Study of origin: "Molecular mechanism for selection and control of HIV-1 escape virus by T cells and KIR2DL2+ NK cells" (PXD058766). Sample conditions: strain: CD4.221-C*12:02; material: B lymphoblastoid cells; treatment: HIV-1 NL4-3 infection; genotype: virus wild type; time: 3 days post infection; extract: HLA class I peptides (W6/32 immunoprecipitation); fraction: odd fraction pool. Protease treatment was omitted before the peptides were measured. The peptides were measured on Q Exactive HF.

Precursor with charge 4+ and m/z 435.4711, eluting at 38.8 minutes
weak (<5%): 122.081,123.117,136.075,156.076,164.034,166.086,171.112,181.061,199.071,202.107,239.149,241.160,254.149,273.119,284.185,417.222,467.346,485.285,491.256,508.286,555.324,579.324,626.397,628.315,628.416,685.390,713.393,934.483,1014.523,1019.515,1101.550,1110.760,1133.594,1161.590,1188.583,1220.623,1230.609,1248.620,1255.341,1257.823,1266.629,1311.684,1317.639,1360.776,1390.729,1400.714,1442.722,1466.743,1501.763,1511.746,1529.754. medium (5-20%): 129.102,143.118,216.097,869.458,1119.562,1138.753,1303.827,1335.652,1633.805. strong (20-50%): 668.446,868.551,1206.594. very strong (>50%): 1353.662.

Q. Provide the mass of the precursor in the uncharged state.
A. The calculation (m/z − 1.00728) × 4 returns 1737.855 Da.

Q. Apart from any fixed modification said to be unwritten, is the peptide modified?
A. No.

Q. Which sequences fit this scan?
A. SQGIFSSRTFHRAASS (0.99)

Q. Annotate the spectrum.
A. y5 = 491.256 | y6 = 628.315 | y10 = 1119.562 | y11 = 1206.594 | y12 = 1353.662 | y13 = 1466.743 | b2 = 216.097 | b3 = 273.119 | b11 = 1248.620 | b15 = 1633.805 | y9-H2O = 1014.523 | y10-H2O = 1101.550 | y11-H2O = 1188.583 | y12-H2O = 1335.652 | b2-NH3 = 199.071 | b11-H2O = 1230.609 | b14-NH3 = 1529.754 | internal GI-CO = 143.118 | internal GI = 171.112

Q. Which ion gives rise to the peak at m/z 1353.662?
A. Peak at m/z 1353.662, assigned y12: the last 12 residues (FSSRTFHRAASS), charge 1+.

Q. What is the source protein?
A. Secretory carrier-associated membrane protein 2 (SCAMP2, O15127, Homo sapiens), residues 305 to 320.

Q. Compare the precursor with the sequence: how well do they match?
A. Calculated m/z 435.4709 implies an error of +0.4 ppm.